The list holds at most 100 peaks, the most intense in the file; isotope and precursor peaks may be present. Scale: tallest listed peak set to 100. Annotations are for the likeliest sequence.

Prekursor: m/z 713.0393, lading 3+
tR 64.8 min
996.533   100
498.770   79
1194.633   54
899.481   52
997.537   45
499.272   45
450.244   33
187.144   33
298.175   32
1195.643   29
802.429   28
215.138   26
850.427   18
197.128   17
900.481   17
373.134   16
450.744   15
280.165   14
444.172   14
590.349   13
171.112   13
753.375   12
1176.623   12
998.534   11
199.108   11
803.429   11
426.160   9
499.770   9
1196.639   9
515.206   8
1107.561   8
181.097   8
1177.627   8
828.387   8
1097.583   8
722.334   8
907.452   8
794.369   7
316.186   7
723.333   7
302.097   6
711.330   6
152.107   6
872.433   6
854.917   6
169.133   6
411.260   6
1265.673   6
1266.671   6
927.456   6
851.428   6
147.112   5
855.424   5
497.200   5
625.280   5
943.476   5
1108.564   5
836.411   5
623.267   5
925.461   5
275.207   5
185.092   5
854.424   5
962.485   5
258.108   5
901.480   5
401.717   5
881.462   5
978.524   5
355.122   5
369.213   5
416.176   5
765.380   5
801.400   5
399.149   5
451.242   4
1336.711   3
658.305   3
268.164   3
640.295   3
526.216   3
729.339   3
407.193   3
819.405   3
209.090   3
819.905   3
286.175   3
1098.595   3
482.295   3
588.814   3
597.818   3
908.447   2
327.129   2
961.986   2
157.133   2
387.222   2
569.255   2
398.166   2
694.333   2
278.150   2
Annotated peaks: {"147.112": "y1+", "171.112": "int. PT-CO", "181.097": "int. PT-H2O", "187.144": "a2+", "197.128": "b2-H2O+", "199.108": "int. PT", "215.138": "b2+", "258.108": "int. GEA", "268.164": "int. TLA-H2O", "275.207": "y2+", "286.175": "int. TLA", "298.175": "b3-H2O+", "302.097": "int. N[+0.9840]GE", "316.186": "b3+", "373.134": "int. AN[+0.9840]GE", "387.222": "int. TTLA", "401.717": "y7++", "407.193": "int. PPPD", "411.260": "b4-H2O+", "450.244": "y8++", "450.744": "y8++ 13C", "451.242": "y8++ 13C2", "482.295": "b5-H2O+", "498.770": "y9++", "499.272": "y9++ 13C", "499.770": "y9++ 13C2", "526.216": "int. PPDSE", "588.814": "y11-H2O++", "590.349": "y5+", "597.818": "y11++", "623.267": "int. PPPDSE", "625.280": "int. PPDSEV", "753.375": "y15-NH3++", "801.400": "b8+", "802.429": "y7+", "803.429": "y7+ 13C", "819.405": "y16++", "819.905": "y16++ 13C", "854.424": "b9-H2O+", "854.917": "y17++", "855.424": "y17++ 13C", "872.433": "b9+", "881.462": "y8-H2O+", "899.481": "y8+", "900.481": "y8+ 13C", "901.480": "y8+ 13C2", "925.461": "b10-H2O+", "943.476": "b10+", "961.986": "y19++", "962.485": "y19++ 13C", "978.524": "y9-H2O+", "996.533": "y9+", "997.537": "y9+ 13C", "998.534": "y9+ 13C2", "1097.583": "y10+", "1098.595": "y10+ 13C", "1176.623": "y11-H2O+", "1177.627": "y11-H2O+ 13C", "1194.633": "y11+", "1195.643": "y11+ 13C", "1196.639": "y11+ 13C2", "1265.673": "y12+", "1266.671": "y12+ 13C", "1336.711": "y13+"}
Rank 1: LTTLAN[+0.9840]GEAAPTPPPDSEVKK (prob. 0.95)
Modified residues: deamidation on N6; Calculated monoisotopic mass: 2136.0950 Da; Intensity explained: 81%; Bond coverage: 14 of 20; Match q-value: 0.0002; Protein: ATP-dependent RNA helicase DDX18 (Ddx18, Q8K363); Location: 90-110; Protein's organism: Mus musculus

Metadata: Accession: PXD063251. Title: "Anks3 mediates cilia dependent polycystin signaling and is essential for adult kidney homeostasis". The sample is from Mus musculus. Sample details: strain: Pkd1 flox/flox; Pax8rtTA; TetOCre; material: primary kidney cell culture; extract: anti-Anks3 immunoprecipitate, 75 kDa gel band. Protease: trypsin. Mass spectrometer: Q Exactive Plus.